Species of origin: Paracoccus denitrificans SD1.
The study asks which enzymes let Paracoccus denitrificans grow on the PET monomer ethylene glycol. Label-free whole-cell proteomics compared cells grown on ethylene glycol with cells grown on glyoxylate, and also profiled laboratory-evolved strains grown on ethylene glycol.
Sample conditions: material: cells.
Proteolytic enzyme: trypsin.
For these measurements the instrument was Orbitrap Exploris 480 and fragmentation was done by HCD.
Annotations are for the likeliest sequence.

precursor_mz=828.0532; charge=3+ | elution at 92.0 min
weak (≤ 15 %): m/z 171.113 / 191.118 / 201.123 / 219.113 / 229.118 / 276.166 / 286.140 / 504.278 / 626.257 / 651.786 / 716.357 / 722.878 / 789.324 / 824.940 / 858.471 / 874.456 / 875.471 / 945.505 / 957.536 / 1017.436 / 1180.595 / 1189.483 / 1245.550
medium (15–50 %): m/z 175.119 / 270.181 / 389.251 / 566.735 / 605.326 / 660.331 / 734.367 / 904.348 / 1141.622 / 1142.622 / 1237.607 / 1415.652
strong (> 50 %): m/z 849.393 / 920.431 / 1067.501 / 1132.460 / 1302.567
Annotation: 175.119 -> y1 +R, 276.166 -> y2 +T, 389.251 -> y3 +L, 504.278 -> y4 +D, 605.326 -> y5 +T, 734.367 -> y6 +E, 849.393 -> y7 +D, 920.431 -> y8 +A, 1067.501 -> y9 +F, 1180.595 -> y10 +L, 1237.607 -> y11 +G, 626.257 -> b5, 789.324 -> b6 +Y, 904.348 -> b7 +D, 1017.436 -> b8 +I, 1132.460 -> b9 +D, 566.735 -> b9++, 1245.550 -> b10 +L, 1302.567 -> b11 +G, 651.786 -> b11++, 1415.652 -> b12 +L, 716.357 -> y6-H2O, 191.118 -> int(FA-CO), 201.123 -> int(DI-CO), 219.113 -> int(FA), 229.118 -> int(DI), 286.140 -> int(DLG)
Putative peptide: MLEHDYDIDLGLFADETDLTR
Est. probability: 0.99
Other possibilities: none found
Modifications: none; Formula: C108H164N26O39S; Calculated monoisotopic mass: 2481.1370 Da; Precursor mass error: +0.3 ppm; Intensity explained: 76%; Backbone bonds with an ion: 16 of 20; Species: Paracoccus denitrificans; Measured neutral mass: 2481.138 Da
Likely also present: GLVAGDVITEAGQQPVATLADLEGR, charge 3, m/z 827.44; its peaks: 171.113 -> b2, 270.181 -> b3, 660.331 -> y6, 945.505 -> y9, 1141.622 -> y11